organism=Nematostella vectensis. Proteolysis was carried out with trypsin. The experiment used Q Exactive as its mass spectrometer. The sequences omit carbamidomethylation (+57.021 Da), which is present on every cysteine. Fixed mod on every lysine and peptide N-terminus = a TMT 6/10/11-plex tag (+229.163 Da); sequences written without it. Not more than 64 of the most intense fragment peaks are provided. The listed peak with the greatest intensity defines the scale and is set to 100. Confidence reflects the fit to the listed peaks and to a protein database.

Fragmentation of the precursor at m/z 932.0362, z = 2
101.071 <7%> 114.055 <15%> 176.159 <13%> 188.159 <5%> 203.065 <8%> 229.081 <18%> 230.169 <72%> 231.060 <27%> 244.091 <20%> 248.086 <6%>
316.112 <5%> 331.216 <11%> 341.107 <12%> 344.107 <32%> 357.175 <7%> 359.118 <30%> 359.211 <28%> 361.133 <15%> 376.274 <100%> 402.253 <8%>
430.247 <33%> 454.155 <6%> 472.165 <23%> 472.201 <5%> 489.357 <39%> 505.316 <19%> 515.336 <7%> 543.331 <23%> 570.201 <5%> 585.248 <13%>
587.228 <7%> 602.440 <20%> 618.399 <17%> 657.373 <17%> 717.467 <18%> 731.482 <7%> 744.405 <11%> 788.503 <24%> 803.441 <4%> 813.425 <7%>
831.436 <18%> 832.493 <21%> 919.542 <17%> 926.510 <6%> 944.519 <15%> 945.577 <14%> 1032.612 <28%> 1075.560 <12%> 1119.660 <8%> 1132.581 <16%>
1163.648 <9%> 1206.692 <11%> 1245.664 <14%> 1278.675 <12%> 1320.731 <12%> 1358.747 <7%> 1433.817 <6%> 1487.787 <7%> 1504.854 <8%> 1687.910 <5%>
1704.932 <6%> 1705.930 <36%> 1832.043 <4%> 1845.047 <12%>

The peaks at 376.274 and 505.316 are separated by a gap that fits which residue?
The match is glutamate (E): gap 129.042, residue mass 129.043.

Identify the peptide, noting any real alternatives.
1) EALNSSLMGLLEK: 99%

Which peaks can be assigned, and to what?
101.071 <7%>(?) 114.055 <15%>(?) 176.159 <13%>(?) 188.159 <5%>(?) 203.065 <8%>(?) 229.081 <18%>(?) 230.169 <72%>(intact tag) 231.060 <27%>(?) 244.091 <20%>(?) 248.086 <6%>(?)
316.112 <5%>(?) 331.216 <11%>(a1+) 341.107 <12%>(?) 344.107 <32%>(?) 357.175 <7%>(?) 359.118 <30%>(?) 359.211 <28%>(b1+) 361.133 <15%>(?) 376.274 <100%>(y1+) 402.253 <8%>(a2+)
430.247 <33%>(b2+) 454.155 <6%>(?) 472.165 <23%>(?) 472.201 <5%>(?) 489.357 <39%>(?) 505.316 <19%>(y2+) 515.336 <7%>(a3+) 543.331 <23%>(b3+) 570.201 <5%>(?) 585.248 <13%>(?)
587.228 <7%>(?) 602.440 <20%>(?) 618.399 <17%>(y3+) 657.373 <17%>(b4+) 717.467 <18%>(?) 731.482 <7%>(y4+) 744.405 <11%>(b5+) 788.503 <24%>(y5+) 803.441 <4%>(a6+) 813.425 <7%>(b6-H2O+)
831.436 <18%>(b6+) 832.493 <21%>(?) 919.542 <17%>(y6+) 926.510 <6%>(b7-H2O+) 944.519 <15%>(b7+) 945.577 <14%>(?) 1032.612 <28%>(?) 1075.560 <12%>(b8+) 1119.660 <8%>(y8+) 1132.581 <16%>(b9+)
1163.648 <9%>(?) 1206.692 <11%>(y9+) 1245.664 <14%>(b10+) 1278.675 <12%>(?) 1320.731 <12%>(y10+) 1358.747 <7%>(b11+) 1433.817 <6%>(y11+) 1487.787 <7%>(b12+) 1504.854 <8%>(y12+) 1687.910 <5%>(?)
1704.932 <6%>(?) 1705.930 <36%>(?) 1832.043 <4%>(?) 1845.047 <12%>(?)

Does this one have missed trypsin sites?
None present.

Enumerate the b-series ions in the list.
b1, b2, b3, b4, b5, b6, b7, b8, b9, b10, b11 and b12.